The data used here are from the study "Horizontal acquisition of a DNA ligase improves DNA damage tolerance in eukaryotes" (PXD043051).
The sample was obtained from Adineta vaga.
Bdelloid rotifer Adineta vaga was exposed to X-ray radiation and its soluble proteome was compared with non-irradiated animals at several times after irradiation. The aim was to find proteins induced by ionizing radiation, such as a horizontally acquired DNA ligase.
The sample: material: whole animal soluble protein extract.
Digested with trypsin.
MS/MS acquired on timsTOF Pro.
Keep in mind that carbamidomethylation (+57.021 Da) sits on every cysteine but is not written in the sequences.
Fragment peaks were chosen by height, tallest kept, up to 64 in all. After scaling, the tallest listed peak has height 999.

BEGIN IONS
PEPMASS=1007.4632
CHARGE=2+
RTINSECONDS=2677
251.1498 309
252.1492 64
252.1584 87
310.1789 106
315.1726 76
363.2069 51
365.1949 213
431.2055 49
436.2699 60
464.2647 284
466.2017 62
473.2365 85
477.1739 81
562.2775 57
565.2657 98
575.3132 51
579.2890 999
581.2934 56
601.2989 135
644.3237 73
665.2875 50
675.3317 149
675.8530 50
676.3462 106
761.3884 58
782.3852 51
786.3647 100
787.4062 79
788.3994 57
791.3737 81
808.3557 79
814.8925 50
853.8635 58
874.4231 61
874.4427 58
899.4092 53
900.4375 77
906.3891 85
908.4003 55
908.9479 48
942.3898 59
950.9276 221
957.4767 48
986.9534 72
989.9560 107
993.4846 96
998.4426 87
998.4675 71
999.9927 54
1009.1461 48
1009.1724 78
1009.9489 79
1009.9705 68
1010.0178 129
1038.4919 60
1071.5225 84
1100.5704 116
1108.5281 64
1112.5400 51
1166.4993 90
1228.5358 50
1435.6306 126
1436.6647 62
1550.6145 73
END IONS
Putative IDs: {"LHNVDPDDAYSSVQYYK": "99%"}
PTMs: none
Calculated mass: 2012.9116 Da
Precursor error: +0.1 ppm
Intensity explained: 50%
Backbone bonds with an ion: 13 of 16
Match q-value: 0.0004
Annotated peaks:
579.2890	b5
251.1498	b2
464.2647	b4
950.9276	y16²⁺
365.1949	b3
601.2989	y4
1435.6306	y12
310.1789	y2
676.3462	b6
473.2365	y3
906.3891	b8
791.3737	b7
787.4062	y6
998.4675	p-H2O²⁺
1108.5281	y9
466.2017	int. HNVD
874.4231	y7
436.2699	a4
942.3898	y16-NH3²⁺